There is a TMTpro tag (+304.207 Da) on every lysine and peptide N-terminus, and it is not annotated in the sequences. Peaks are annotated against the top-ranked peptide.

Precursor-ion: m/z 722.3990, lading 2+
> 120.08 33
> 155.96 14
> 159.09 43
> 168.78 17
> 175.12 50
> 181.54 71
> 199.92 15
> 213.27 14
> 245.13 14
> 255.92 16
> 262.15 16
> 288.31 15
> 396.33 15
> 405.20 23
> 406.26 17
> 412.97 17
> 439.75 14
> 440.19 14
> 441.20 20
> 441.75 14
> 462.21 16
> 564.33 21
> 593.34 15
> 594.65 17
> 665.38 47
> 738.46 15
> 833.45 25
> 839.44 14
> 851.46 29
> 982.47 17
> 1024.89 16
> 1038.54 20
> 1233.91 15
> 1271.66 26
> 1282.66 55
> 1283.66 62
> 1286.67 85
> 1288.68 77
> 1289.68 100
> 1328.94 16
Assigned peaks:
175.12 y1+ +R
262.15 y2+ +S
593.34 y5+ +FAL
1038.54 y9+
406.26 b1+ +T
564.33 b3+ +SA
665.38 b4+ +T
851.46 b5+ +W
245.13 y2-NH3+
833.45 b5-H2O+
405.20 int(WFA)
120.08 imm. F
159.09 imm. W
Top hit: TSATWFALSR
How sure: very high, 99%
Next best: none close
Precursor mass error: -0.6 ppm
Cleavages seen: 6 of 9
Protein's organism: Mus musculus
Residues whose order the peaks leave open: S2-A3, F6-L8

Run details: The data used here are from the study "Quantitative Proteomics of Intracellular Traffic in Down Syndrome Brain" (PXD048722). The analysed material came from Mus musculus. Experimental condition: strain: Ts65Dn x B6C3F1 offspring; material: cerebral cortex synaptic fraction; extract: Triton-insoluble synaptic fraction. enzyme=trypsin. Tandem mass spectra were obtained on Orbitrap Fusion.